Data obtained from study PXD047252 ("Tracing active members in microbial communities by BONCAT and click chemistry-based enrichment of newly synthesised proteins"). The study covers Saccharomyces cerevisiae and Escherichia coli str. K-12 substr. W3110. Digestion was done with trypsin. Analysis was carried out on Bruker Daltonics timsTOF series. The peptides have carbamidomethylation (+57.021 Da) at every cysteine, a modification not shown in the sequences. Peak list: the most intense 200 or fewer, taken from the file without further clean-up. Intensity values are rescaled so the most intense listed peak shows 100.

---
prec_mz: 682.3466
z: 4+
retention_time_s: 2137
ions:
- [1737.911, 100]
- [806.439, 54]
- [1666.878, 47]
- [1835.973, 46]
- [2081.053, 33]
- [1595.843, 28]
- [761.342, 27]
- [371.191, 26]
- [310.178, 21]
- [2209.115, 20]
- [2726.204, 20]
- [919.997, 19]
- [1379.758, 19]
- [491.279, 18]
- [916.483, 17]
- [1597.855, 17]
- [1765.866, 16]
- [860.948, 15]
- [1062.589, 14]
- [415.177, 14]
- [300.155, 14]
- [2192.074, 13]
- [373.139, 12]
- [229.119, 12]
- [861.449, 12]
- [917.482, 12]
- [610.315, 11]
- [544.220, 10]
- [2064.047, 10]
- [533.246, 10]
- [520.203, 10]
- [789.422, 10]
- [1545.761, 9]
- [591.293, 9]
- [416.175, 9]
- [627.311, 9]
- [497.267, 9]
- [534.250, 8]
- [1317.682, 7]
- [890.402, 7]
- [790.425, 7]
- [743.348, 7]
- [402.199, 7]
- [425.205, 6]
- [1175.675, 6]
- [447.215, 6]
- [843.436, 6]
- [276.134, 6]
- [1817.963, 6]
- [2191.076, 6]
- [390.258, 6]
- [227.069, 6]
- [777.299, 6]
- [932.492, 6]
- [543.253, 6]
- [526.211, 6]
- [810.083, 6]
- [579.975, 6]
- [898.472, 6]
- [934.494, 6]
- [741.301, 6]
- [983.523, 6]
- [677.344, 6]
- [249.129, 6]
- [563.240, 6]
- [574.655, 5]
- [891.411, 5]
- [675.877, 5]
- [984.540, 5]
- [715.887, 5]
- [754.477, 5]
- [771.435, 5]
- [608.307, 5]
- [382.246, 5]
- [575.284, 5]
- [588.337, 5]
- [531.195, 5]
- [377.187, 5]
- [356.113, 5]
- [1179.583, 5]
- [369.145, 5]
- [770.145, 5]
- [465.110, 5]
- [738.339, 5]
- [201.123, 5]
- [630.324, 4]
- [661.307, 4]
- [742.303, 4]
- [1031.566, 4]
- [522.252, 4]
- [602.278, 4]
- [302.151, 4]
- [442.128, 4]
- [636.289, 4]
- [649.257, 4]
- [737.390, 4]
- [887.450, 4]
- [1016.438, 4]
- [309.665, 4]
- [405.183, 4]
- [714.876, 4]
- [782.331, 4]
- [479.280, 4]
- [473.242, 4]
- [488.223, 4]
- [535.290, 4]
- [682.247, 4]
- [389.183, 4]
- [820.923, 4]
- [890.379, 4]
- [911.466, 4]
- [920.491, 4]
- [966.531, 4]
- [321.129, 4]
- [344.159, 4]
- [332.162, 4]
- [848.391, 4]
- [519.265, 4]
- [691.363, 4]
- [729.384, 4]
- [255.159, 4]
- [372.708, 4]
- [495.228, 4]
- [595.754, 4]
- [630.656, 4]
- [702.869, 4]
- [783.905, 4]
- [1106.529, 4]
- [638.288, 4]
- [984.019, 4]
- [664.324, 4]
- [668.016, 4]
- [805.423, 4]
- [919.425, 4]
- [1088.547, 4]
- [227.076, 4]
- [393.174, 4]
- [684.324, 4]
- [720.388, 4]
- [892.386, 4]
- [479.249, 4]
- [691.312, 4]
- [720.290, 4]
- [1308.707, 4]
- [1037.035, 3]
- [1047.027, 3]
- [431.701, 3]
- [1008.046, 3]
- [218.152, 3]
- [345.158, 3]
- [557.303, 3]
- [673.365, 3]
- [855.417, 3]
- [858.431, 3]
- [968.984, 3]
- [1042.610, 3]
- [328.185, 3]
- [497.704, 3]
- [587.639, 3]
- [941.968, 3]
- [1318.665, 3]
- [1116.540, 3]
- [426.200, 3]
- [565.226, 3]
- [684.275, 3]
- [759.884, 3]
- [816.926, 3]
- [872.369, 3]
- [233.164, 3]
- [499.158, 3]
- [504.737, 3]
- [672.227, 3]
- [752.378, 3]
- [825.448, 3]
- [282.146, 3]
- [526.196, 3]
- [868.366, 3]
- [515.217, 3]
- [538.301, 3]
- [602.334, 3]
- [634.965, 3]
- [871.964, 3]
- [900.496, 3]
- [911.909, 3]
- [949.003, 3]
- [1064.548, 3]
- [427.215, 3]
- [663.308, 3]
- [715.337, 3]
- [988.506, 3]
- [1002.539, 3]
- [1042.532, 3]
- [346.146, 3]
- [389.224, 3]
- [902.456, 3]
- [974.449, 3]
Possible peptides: {"IDAAFQDEVAASEGFLKQPVGKDYK": 0.99}
Formula: C123H188N30O40 | Calculated mass: 2725.3599 Da | Mass error: -1.0 ppm | Explained intensity: 44% | Bonds covered: 18 of 24 | Source protein: Histidine-binding periplasmic protein (hisJ, P0AEU2) | Residues: 177-201 | Protein's organism: Escherichia coli | Precursor neutral mass: 2725.357 Da | Residues whose order the peaks leave open: I1-D2, S12-E13, G14-F15, P19-V20, G21-K22, Y24-K25
Matched peaks: y16 (1737.911), y7 (806.439), y15 (1666.878), y19 (2081.053), y14 (1595.843), b7 (761.342), b4 (371.191), y2 (310.178), y20 (2209.115), y12 (1379.758), y8-H2O (916.483), y16-NH3²⁺ (860.948), y9 (1062.589), b3 (300.155), y20-NH3 (2192.074), b2 (229.119), y16-NH3²⁺ isotope (861.449), y8-H2O isotope (917.482), y5 (610.315), y19-NH3 (2064.047), int. FQDE (520.203), y7-NH3 (789.422), b8 (890.402), y7-NH3 isotope (790.425), b7-H2O (743.348), y3 (425.205), y10 (1175.675), int. FQ (276.134), y20-H2O (2191.076), y16³⁺ (579.975), y8 (934.494), y18²⁺ (983.523), b8 isotope (891.411), int. PVGK (382.246), y10²⁺ (588.337), a2 (201.123), y4-H2O (535.290), y6-H2O (691.363), y18²⁺ isotope (984.019), b8-H2O (872.369), b3-H2O (282.146)